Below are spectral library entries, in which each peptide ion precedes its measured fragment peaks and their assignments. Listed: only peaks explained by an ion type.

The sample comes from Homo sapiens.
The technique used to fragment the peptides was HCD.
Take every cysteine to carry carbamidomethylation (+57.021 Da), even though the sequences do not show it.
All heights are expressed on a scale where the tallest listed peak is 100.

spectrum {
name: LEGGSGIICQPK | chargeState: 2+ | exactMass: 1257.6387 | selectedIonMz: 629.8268
mz	Rel. Int. [%]	label
1145.552	12	y11
1127.550	5	y11-18
1016.523	100	y10
998.501	5	y10-18
959.494	6	y9
902.464	14	y8
815.450	22	y7
758.418	7	y6
645.343	50	y5
620.812	6	parent-18(2+)
596.302	6	b7-18
532.256	32	y4
483.219	7	b6-18
372.226	6	y3
300.154	7	b3
289.096	7	int CQ
244.166	30	y2
243.134	54	b2
226.155	7	y2-18
215.139	89	a2
147.113	26	y1
133.044	6	immonium C(cam)
130.086	12	y1-17
129.103	30	y1-18
102.055	7	immonium E
101.071	12	immonium Q
}
Estimated confidence: firm, 99%

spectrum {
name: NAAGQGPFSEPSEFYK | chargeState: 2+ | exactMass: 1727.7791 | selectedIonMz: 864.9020
mz	Rel. Int. [%]	label
1472.677	5	y13
1398.630	3	y12-17
1287.596	32	y11
1230.574	23	y10
1133.521	7	y9
986.453	27	y8
899.422	10	y7
881.411	11	y7-18
770.377	100	y6
752.367	5	y6-18
699.326	4	y12-18(2+)
673.324	5	y5
624.270	7	int PSEFY
615.792	4	y10(2+)
586.291	7	y4
499.229	4	b6
482.204	5	b6-17
461.206	18	int PFSE
457.247	16	y3
442.209	4	b5
364.153	4	int FSE
314.148	15	b4
314.137	14	int SEP
310.178	18	y2
302.152	4	int GPF
297.121	9	b4-17
296.126	7	int SEP-18
257.126	40	b3
245.130	3	int PF
243.110	7	int GQG
240.099	15	b3-17
239.115	6	b3-18
229.131	7	a3
217.135	8	int PF-28
186.088	77	b2
185.093	4	int PS
169.062	7	b2-17
158.093	29	a2
155.082	4	int GP
147.114	11	y1
136.076	8	immonium Y
130.087	7	y1-17
129.103	8	y1-18
129.067	5	int AG
127.087	6	int GP-28
120.082	8	immonium F
101.072	7	immonium Q
}
Estimated confidence: firm, 99%

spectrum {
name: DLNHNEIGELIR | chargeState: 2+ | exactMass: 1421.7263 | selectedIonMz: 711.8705
mz	Rel. Int. [%]	label
1194.617	8	y10
1135.530	8	b10
1080.579	32	y9
1022.452	9	b9
943.520	100	y8
926.495	13	y8-17
836.387	9	b7
829.478	48	y7
723.303	17	b6
706.277	8	b6-17
703.358	85	parent-17(2+)
702.864	20	parent-18(2+)
700.435	37	y6
654.352	11	y11(2+)
645.848	11	y11-17(2+)
597.814	48	y10(2+)
594.262	15	b5
589.302	17	y10-17(2+)
587.350	45	y5
540.793	70	y9(2+)
532.283	7	y9-17(2+)
480.219	20	b4
452.225	25	a4
401.285	17	y3
300.156	8	int EIG
288.203	7	y2
252.109	22	int NH
229.118	20	b2
224.115	7	int NH-28
201.123	39	a2
175.119	53	y1
171.112	14	int IG
143.118	12	int IG-28
110.072	64	immonium H
102.056	10	immonium E
}
Estimated confidence: firm, 99%

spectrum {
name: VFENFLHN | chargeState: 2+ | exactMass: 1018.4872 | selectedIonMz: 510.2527
mz	Rel. Int. [%]	label
920.424	17	y7
903.398	2	y7-17
773.357	31	y6
755.349	12	y6-18
644.315	18	y5
627.286	2	y5-17
530.271	8	y4
512.260	4	y4-18
391.161	10	int FEN
383.203	9	y3
277.118	7	int FE
270.120	59	y2
253.093	3	y2-17
252.108	4	y2-18
251.150	7	int LH
249.123	11	int FE-28
247.144	28	b2
219.149	94	a2
133.061	85	y1
120.081	100	immonium F
110.072	32	immonium H
102.055	2	immonium E
}
Estimated confidence: firm, 99%

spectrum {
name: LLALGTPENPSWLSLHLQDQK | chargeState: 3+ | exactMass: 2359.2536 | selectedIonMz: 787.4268
mz	Rel. Int. [%]	label
1451.768	30	y12
1434.744	4	y12-17
1354.724	4	y11
1267.673	12	y10
1081.607	14	y9
968.517	25	y8
896.449	4	y15(2+)
881.482	4	y7
768.402	35	y6
631.342	16	y5
518.256	9	y4
501.232	4	y4-17
494.237	10	int HLQD
484.256	5	int PSWL
390.198	5	y3
371.173	8	int PSW
353.159	8	int PSW-18
341.146	39	int PEN
338.181	8	int SLH
298.213	43	b3
275.171	12	y2
258.145	23	y2-17
257.161	14	y2-18
251.150	13	int LH
244.093	8	int EN
242.150	12	int LQ
227.175	100	b2
227.102	29	int PE
223.156	9	int LH-28
212.103	4	int NP
199.181	80	a2
199.108	22	int TP
185.129	19	int LA
171.112	8	int LG
}
Estimated confidence: firm, 99%

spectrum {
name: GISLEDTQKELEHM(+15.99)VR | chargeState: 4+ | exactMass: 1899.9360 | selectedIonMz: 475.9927
mz	Rel. Int. [%]	label
1057.548	5	y8
929.454	8	y7
800.408	7	y6
765.866	47	y12(2+)
756.859	14	y12-18(2+)
733.867	25	y12-64(2+)
701.846	19	y11(2+) isotope
701.345	19	y11(2+)
687.325	9	y5
669.345	12	y11-64(2+)
643.831	15	y10(2+)
623.327	5	y5-64
611.830	5	y10-64(2+)
577.618	16	y14(3+)
558.283	14	y4
548.611	6	y13(3+)
510.914	8	y12(3+)
421.221	7	y3
357.225	5	y3-64
240.134	5	b3-18
175.120	7	y1
171.113	17	b2
143.118	100	a2
110.072	8	immonium H
}
Estimated confidence: firm, 99%